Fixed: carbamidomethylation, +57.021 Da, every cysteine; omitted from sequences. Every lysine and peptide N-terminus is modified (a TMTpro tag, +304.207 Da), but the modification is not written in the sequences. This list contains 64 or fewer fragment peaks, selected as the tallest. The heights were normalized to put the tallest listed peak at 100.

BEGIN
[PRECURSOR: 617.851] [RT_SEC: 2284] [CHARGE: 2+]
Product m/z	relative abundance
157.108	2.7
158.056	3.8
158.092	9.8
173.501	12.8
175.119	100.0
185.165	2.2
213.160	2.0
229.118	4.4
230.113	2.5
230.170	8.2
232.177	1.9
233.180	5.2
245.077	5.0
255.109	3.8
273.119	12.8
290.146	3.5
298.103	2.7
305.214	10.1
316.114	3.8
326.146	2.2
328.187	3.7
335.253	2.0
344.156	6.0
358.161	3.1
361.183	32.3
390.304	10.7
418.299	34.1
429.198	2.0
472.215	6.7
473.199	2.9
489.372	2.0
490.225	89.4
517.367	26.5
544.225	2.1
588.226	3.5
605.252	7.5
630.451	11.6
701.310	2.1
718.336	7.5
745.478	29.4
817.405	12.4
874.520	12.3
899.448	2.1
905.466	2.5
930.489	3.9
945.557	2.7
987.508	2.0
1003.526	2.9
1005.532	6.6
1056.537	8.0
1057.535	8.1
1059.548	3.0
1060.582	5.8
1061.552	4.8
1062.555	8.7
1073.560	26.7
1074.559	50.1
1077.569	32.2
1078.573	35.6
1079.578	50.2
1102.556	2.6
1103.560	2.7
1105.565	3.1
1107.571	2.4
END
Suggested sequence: LVDIEADR (about even); or LVIDEDAR (less likely)
Precursor neutral mass: 1233.687 Da
Fragment annotation (top candidate): 175.119 -> y1 | 490.225 -> y4 | 418.299 -> b1 | 361.183 -> y3 | 745.478 -> b4 | 517.367 -> b2 | 273.119 -> y2-17 | 817.405 -> y7 | 874.520 -> b5 | 390.304 -> a1 | 305.214 -> whole tag | 158.092 -> y1-17 | 718.336 -> y6 | 472.215 -> y4-18 | 344.156 -> y3-17 | 1060.582 -> b7 | 229.118 -> internal DI | 316.114 -> internal EAD | 328.187 -> internal VDI | 290.146 -> y2 | 358.161 -> internal DIE | 473.199 -> y4-17 | 157.108 -> y1-18 | 945.557 -> b6 | 298.103 -> internal EAD-18 | 701.310 -> y6-17 | 489.372 -> a2 | 429.198 -> internal DIEA

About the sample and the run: The material is from Rattus norvegicus. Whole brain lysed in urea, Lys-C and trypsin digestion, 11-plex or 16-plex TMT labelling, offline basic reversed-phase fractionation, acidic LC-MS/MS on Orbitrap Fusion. Conditions of this sample: material: whole brain. Protease used: trypsin. Spectra were recorded on Orbitrap Fusion using HCD fragmentation.